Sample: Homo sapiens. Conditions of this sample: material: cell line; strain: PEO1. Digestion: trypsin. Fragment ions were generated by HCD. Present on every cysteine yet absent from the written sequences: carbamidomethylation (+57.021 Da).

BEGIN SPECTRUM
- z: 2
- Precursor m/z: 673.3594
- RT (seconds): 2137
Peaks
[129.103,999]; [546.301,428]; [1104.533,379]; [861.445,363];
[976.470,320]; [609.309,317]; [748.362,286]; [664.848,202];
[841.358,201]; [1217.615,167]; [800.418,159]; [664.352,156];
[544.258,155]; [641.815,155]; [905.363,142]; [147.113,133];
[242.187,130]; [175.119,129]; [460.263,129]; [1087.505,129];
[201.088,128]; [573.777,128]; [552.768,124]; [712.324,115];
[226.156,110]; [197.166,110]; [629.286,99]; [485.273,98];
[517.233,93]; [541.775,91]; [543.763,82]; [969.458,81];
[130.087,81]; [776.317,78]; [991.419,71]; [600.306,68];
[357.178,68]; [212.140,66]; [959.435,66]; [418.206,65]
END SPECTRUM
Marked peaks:
y1 +K 147.113
y4 +NRE 546.301
y6 +SD 748.362
y7 +L 861.445
y8 +D 976.470
y9 +Q 1104.533
y9^2 552.768
y10 +I 1217.615
y10^2 609.309
b2 +KI 242.187
b4 +QD 485.273
b7 +LSD 800.418
b10^2 +NRE 600.306
y1-H2O 129.103
y1-NH3 130.087
y9-NH3 1087.505
y9-H2O^2 543.763
y9-NH3^2 544.258
precursor-H2O^2 664.352
precursor-NH3^2 664.848
IQD internal 357.178
Shortlist:
1. KIQDLSDNREK	very high
PTMs: none; Theoretical neutral mass: 1344.6997 Da; Error: +3.3 ppm; Backbone bonds with an ion: 7 of 10; From protein: Kinetochore protein Nuf2 (NUF2, Q9BZD4); Position in protein: 299-309; Observed mass: 1344.704 Da